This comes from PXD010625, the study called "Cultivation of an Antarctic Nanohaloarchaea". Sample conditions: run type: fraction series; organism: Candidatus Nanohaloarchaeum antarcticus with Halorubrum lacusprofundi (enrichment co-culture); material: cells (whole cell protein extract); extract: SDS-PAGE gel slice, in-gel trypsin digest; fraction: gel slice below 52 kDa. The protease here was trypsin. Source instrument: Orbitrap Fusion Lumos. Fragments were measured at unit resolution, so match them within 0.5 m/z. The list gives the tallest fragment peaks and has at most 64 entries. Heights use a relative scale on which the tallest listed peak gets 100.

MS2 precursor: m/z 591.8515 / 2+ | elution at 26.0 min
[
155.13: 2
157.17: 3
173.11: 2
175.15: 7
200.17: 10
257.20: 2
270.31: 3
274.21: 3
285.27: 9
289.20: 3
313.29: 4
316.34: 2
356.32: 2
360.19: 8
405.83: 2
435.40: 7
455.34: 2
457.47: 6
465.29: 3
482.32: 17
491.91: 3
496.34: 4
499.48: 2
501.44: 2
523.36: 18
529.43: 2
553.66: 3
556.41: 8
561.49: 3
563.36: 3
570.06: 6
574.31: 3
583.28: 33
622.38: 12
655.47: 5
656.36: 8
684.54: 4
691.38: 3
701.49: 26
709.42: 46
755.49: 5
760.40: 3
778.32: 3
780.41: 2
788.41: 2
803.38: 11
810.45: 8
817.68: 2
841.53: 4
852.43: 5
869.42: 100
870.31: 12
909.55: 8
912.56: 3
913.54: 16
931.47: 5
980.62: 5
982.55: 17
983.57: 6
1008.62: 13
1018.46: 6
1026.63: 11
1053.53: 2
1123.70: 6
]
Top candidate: RLPDTQVVVR (confidence 99%)
Monoisotopic mass: 1181.6881 Da
Mass error: +0.3 ppm
Matched intensity: 23%
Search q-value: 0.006
Observed mass: 1181.688 Da
Order not fixed by the main ion series: P3-D4, T5-V7
Annotated peaks:
175.15 → y1
274.21 → y2
701.49 → y6
913.54 → y8
1026.63 → y9
270.31 → b2
482.32 → b4
810.45 → b7
909.55 → b8
1008.62 → b9
157.17 → y1-H2O
257.20 → y2-NH3
465.29 → b4-NH3
980.62 → a9